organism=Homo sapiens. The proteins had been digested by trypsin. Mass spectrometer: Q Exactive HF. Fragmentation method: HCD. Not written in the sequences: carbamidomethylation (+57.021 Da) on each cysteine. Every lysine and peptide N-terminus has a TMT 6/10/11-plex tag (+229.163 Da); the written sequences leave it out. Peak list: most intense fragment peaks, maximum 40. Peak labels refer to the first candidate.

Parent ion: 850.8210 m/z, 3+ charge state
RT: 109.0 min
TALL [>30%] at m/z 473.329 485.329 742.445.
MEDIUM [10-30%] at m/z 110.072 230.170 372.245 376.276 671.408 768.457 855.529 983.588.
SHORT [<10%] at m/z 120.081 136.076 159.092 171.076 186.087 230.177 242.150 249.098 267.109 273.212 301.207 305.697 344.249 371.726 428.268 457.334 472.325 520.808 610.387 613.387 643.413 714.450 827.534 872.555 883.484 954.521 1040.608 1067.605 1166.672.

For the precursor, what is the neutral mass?
Evaluating 3 × (m/z − 1.00728) gives 2549.441 Da.

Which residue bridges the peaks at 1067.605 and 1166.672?
The gap is 99.067, which matches valine (V), residue mass 99.068.

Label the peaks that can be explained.
immonium H 110.07, immonium W 159.09, int QG 186.09, intact tag 230.17, int LQ 242.15, a1 273.21, b1 301.21, y3^2 305.70, a2 344.25, b2 372.25, y1 376.28, a3 457.33, y2 473.33, b3 485.33, y3 610.39, a4 643.41, b4 671.41, a5 714.45, b5 742.45, y5 768.46, a6 827.53, b6 855.53, y6 883.48, y7 954.52, b7 983.59, b8 1040.61, y8 1067.61, y9 1166.67

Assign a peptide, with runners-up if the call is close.
AALWALQGGTSVVIAN[+0.9840]GTHPK (very high, 99%)

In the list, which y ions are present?
y1, y2, y3, y5, y6, y7, y8 and y9.

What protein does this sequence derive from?
Delta-1-pyrroline-5-carboxylate synthase (ALDH18A1, P54886), residues 314 to 334.